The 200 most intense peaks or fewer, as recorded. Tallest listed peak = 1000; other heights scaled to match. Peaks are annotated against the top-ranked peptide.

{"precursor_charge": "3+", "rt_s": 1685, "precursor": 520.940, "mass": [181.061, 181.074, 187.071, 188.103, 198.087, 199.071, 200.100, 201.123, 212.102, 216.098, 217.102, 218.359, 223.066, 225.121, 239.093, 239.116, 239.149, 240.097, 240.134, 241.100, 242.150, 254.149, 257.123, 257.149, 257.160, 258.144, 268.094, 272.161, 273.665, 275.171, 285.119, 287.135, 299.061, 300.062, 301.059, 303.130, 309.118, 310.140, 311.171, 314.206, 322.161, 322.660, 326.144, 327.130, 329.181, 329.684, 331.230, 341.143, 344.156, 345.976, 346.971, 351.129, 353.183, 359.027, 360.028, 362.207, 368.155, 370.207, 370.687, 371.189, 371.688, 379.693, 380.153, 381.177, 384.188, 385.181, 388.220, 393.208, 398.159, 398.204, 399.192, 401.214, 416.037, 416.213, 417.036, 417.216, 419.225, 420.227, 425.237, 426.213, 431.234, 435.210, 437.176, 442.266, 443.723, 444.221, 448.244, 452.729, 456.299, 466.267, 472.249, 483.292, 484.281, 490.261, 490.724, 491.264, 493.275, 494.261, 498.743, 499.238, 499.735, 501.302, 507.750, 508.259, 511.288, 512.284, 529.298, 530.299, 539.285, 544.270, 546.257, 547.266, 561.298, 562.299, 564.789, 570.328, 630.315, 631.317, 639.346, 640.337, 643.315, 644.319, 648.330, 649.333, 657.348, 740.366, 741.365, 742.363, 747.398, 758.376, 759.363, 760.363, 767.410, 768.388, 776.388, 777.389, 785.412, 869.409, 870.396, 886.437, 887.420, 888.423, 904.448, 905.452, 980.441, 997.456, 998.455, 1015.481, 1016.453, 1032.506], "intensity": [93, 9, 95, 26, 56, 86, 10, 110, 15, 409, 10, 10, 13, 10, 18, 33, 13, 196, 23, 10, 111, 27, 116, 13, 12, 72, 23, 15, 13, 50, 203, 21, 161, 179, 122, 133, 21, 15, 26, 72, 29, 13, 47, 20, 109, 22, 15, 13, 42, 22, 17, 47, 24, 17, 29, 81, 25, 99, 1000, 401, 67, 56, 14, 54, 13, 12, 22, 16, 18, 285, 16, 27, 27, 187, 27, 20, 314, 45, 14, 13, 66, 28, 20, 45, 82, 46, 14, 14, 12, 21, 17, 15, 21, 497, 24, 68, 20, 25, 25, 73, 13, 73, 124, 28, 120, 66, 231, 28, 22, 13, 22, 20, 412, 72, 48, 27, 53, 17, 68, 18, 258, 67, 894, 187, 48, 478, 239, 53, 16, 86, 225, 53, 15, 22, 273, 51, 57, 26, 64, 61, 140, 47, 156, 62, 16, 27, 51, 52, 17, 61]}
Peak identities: 275.171 [y2 +QK] | 362.207 [y3 +S] | 419.225 [y4 +G] | 490.261 [y5 +A] | 561.298 [y6 +A] | 648.330 [y7 +S] | 776.388 [y8 +Q] | 904.448 [y9 +Q] | 452.729 [y9²⁺] | 1032.506 [y10 +Q] | 420.227 [y12³⁺ +LL] | 216.098 [b2 +SQ] | 303.130 [b3 +S] | 416.213 [b4 +L] | 529.298 [b5 +L] | 785.412 [b7 +QQ] | 257.160 [y2-H2O] | 258.144 [y2-NH3] | 401.214 [y4-H2O] | 472.249 [y5-H2O] | 544.270 [y6-NH3] | 630.315 [y7-H2O] | 758.376 [y8-H2O] | 759.363 [y8-NH3] | 379.693 [y8-H2O²⁺] | 886.437 [y9-H2O] | 887.420 [y9-NH3] | 443.723 [y9-H2O²⁺] | 1015.481 [y10-NH3] | 507.750 [y10-H2O²⁺] | 564.789 [y11-NH3²⁺] | 198.087 [b2-H2O] | 199.071 [b2-NH3] | 285.119 [b3-H2O] | 398.204 [b4-H2O] | 511.288 [b5-H2O] | 639.346 [b6-H2O] | 767.410 [b7-H2O] | 768.388 [b7-NH3] | 188.103 [a2] | 388.220 [a4] | 501.302 [a5] | 201.123 [SL internal] | 242.150 [LQ internal] | 257.123 [QQ internal] | 287.135 [QSA internal] | 311.171 [QSL-H2O internal] | 314.206 [SLL internal] | 326.144 [QQS-H2O internal] | 329.181 [QSL internal] | 344.156 [QQS internal] | 370.207 [LQQ internal] | 385.181 [QQQ internal] | 442.266 [QSLL internal] | 483.292 [LLQQ internal] | 217.102 [b2 M+1] | 417.216 [b4 M+1] | 444.221 [y9-H2O²⁺ M+1] | 491.264 [y5 M+1] | 530.299 [b5 M+1] | 562.299 [y6 M+1] | 631.317 [y7-H2O M+1] | 649.333 [y7 M+1] | 760.363 [y8-NH3 M+1] | 777.389 [y8 M+1] | 888.423 [y9-NH3 M+1] | 905.452 [y9 M+1]
Leading candidate: SQSLLQQQSAAGSQK
Confidence in the match: very strong
Molecular formula: C63H109N21O25
Calculated monoisotopic mass: 1559.7903 Da
Bonds covered: 12 of 14
Protein match: CUGBP Elav-like family member 2 (CELF2, O95319)
Residues: 403-417
Taxon: Homo sapiens
Measured neutral mass: 1559.798 Da

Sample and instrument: Material from Homo sapiens was analysed. Experimental condition: material: exosomes (extracellular vesicles) from AML blasts; clinical group: acute myeloid leukemia; method: LC-MS/MS, Q Exactive. Dissociation method: HCD.